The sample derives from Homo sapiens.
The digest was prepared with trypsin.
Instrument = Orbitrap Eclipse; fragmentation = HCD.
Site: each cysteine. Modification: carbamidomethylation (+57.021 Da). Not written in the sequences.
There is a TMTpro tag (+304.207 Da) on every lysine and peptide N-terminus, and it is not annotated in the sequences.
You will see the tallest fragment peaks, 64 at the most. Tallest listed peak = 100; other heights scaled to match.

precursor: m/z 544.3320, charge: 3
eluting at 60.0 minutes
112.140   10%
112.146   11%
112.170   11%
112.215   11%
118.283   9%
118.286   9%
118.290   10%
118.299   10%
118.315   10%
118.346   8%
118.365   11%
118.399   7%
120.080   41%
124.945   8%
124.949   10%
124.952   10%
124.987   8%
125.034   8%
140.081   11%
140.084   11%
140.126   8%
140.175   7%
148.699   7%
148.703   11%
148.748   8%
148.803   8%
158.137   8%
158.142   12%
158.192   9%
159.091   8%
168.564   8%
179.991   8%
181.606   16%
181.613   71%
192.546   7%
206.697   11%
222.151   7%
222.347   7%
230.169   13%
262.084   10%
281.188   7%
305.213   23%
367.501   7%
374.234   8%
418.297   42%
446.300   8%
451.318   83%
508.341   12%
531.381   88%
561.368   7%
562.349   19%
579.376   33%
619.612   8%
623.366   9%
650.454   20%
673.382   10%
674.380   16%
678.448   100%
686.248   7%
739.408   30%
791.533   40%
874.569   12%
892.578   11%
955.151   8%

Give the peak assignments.
b3 (678.448), b2 (531.381), y1 (451.318), b1 (418.297), imm. F (120.080), b4 (791.533), y2 (579.376), y3 (739.408), cleaved tag (305.213), a3 (650.454), y2-NH3 (562.349), b5-H2O (874.569), b5 (892.578), internal TC (262.084), y2-H2O (561.368)

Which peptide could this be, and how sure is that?
LLFLTCQK 0.99

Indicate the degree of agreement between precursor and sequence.
-1.9 ppm, based on a calculated m/z of 544.3331.